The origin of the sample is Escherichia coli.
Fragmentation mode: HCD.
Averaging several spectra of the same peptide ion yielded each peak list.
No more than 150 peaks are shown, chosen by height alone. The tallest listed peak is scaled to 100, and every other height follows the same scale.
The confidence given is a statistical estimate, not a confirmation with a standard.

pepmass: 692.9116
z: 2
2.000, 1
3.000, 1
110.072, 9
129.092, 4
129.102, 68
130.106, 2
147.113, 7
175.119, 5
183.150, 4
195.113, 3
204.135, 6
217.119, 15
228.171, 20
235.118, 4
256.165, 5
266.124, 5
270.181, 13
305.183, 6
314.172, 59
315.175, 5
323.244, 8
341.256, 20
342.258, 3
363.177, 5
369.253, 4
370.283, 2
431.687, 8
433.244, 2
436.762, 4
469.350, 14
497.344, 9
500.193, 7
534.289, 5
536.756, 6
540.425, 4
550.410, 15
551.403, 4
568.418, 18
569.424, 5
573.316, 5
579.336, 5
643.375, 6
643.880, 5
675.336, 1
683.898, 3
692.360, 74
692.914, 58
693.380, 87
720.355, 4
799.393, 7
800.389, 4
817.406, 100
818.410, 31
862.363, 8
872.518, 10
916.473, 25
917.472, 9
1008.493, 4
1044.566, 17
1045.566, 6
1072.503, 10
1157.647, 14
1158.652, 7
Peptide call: VKLKVPGETQTGK
How sure: confident, 99%
Formula: C61H109N17O19; Monoisotopic mass: 1383.8086 Da; Intensity explained: 57%; Protein match: Chaperone protein DnaJ (dnaJ, P08622); Location: 289-301; Organism: Escherichia coli; Residues the ladder does not order: G7-E8
Fragment ions: 129.102 (y(1)-H2O), 130.106 (y(1)-H2O 13C), 147.113 (y(1)), 204.135 (y(2)), 228.171 (b(2)), 305.183 (y(3)), 323.244 (b(3)-H2O), 341.256 (b(3)), 342.258 (b(3) 13C), 370.283 (int. KLK), 433.244 (y(4)), 469.350 (b(4)), 534.289 (y(5)), 540.425 (a(5)), 550.410 (b(5)-H2O), 568.418 (b(5)), 569.424 (b(5) 13C), 579.336 (y(11)^2+), 643.375 (y(12)^2+), 643.880 (y(12)^2+ 13C), 692.914 (prec^2+), 720.355 (y(7)), 799.393 (y(8)-H2O), 800.389 (y(8)-H2O 13C), 817.406 (y(8)), 818.410 (y(8) 13C), 916.473 (y(9)), 917.472 (y(9) 13C), 1044.566 (y(10)), 1045.566 (y(10) 13C), 1157.647 (y(11)), 1158.652 (y(11) 13C)